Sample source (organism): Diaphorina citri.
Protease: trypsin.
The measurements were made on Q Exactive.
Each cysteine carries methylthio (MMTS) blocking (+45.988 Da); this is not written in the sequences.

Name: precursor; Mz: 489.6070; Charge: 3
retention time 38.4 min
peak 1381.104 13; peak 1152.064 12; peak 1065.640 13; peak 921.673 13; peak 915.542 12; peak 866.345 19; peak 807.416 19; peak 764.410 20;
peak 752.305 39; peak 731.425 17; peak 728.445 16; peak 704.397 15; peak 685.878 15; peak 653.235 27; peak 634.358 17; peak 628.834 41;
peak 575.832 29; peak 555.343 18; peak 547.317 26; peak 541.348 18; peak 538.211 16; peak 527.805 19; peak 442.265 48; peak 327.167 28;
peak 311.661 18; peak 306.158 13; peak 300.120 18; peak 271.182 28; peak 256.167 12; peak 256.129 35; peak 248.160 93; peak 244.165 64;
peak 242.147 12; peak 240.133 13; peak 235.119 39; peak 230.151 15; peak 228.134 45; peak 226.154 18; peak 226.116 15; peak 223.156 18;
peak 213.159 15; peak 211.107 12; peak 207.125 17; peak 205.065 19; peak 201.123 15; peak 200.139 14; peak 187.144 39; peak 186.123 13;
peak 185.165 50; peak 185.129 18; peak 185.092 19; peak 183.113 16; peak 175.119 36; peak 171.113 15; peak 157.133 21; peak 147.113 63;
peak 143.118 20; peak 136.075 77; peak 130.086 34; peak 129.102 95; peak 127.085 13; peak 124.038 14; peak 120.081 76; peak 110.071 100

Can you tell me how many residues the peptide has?
The peptide has 14 residues.

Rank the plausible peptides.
{"IGM[+15.9949]PHALAIALDTK": "98%"}

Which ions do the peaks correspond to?
- 147.113: y1
- 248.160: y2
- 547.317: y5
- 731.425: y7
- 915.542: y9
- 171.113: b2
- 807.416: b8
- 129.102: y1-H2O
- 130.086: y1-NH3
- 230.151: y2-H2O
- 143.118: a2
- 256.167: internal ALA
- 306.158: internal PHA
- 110.071: imm(H)

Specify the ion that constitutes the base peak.
The ion imm(H) gives the peak at m/z 110.071; it corresponds to the immonium ion of histidine.

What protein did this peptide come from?
pyruvate kinase (LOC103517402, A0A3Q0J9Y8), residues 145 to 158.